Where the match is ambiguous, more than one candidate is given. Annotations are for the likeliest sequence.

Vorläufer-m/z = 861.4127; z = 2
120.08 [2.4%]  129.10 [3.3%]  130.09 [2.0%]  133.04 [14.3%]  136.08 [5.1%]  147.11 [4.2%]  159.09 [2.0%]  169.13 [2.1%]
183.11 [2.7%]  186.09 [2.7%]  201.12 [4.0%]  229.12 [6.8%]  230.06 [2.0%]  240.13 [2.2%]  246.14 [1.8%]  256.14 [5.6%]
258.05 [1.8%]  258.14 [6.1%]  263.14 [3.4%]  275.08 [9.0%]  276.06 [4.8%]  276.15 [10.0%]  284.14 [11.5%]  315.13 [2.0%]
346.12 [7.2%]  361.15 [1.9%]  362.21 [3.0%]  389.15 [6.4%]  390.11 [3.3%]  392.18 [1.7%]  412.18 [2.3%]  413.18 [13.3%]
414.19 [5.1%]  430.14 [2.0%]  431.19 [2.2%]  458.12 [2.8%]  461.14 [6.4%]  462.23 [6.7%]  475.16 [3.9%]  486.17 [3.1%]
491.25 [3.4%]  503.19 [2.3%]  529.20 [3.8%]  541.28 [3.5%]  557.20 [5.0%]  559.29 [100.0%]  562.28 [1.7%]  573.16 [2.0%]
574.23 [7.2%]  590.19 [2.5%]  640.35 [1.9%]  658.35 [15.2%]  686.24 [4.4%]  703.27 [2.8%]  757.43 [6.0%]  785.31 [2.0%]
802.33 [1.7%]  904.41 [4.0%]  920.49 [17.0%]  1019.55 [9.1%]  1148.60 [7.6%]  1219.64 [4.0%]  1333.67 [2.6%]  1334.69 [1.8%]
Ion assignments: 147.11 is y1; 276.15 is y2; 462.23 is y3; 559.29 is y4; 658.35 is y5; 757.43 is y6; 920.49 is y7; 1019.55 is y8; 1148.60 is y9; 1219.64 is y10; 1333.67 is y11; 229.12 is b2; 389.15 is b3; 503.19 is b4; 574.23 is b5; 703.27 is b6; 802.33 is b7; 129.10 is y1-H2O; 130.09 is y1-NH3; 258.14 is y2-H2O; 541.28 is y4-H2O; 640.35 is y5-H2O; 486.17 is b4-NH3; 557.20 is b5-NH3; 686.24 is b6-NH3; 785.31 is b7-NH3; 201.12 is a2; 361.15 is a3; 186.09 is NA internal; 256.14 is PW-CO internal; 263.14 is VY internal; 275.08 is C(cam)N internal; 276.06 is DC(cam) internal; 284.14 is PW internal; 315.13 is NAE internal; 346.12 is C(cam)NA internal; 362.21 is VYV internal; 390.11 is DC(cam)N internal; 392.18 is EVY internal; 413.18 is PWE internal; 461.14 is DC(cam)NA internal; 475.16 is C(cam)NAE internal; 491.25 is EVYV internal; 133.04 is immonium C(cam); 136.08 is immonium Y; 159.09 is immonium W
Proposed peptide: LDC(cam)NAEVYVVPWEK
Estimated probability: 99%
PTMs: carbamidomethylation on C3 | Monoisotopic mass: 1720.8131 Da | Measured neutral mass: 1720.811 Da | Residues the ladder does not order: L1-D2

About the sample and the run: The sample derives from Homo sapiens. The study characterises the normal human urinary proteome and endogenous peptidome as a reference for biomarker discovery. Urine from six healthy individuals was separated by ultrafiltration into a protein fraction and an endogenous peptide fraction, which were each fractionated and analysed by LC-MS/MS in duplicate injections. Fragmented using HCD.